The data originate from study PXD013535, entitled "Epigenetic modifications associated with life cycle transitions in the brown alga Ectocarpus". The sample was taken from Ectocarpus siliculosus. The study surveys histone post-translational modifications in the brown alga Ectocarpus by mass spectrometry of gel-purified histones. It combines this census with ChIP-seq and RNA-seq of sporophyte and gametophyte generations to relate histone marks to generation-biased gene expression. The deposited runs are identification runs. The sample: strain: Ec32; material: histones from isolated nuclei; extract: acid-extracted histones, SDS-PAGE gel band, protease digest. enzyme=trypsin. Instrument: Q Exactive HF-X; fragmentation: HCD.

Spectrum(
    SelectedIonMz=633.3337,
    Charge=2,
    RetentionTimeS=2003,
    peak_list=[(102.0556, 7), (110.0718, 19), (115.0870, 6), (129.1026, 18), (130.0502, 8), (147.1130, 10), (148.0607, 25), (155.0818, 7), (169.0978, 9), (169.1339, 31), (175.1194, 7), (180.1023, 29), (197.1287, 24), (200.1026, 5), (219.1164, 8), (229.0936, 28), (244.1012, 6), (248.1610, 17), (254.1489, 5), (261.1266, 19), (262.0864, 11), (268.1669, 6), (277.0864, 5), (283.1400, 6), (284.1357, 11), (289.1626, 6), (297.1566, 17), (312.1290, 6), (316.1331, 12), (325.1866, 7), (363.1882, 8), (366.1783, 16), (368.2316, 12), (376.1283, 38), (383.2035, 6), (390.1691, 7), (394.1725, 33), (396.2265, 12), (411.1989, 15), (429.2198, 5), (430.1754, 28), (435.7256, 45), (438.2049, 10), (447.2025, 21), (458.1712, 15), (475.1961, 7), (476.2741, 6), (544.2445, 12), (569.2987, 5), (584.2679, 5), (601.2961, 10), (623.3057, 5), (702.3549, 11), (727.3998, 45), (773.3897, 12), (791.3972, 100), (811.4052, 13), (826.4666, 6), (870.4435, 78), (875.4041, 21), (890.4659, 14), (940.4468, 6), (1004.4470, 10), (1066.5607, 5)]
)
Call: AGAPVPAGAAAAGER
P(correct): 99%
Mods: none
Chemical formula: C53H88N18O18
Monoisotopic mass: 1264.6524 Da
Precursor error: +0.4 ppm
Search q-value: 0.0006
Protein: Aquarius intron-binding protein similar to aquarius (Aqr, D7FMQ9)
Order taken from the database: A1-G2, G8-E14
Identified fragments:
175.1194,y1
702.3549,y8
773.3897,y9
870.4435,y10
435.7256,y10 2+
1066.5607,y12
569.2987,y13 2+
200.1026,b3
297.1566,b4
396.2265,b5
368.2316,a5
102.0556,imm. E
Probable co-eluting peptide: GGNM[+15.9949]VPAM[+15.9949]IDTK (2+, m/z 633.30): y1 147.1130, b3 229.0936, y2 248.1610, y3 363.1882, b4 376.1283, b5 475.1961, y4 476.2741, y5 623.3057, y7 791.3972, y8 890.4659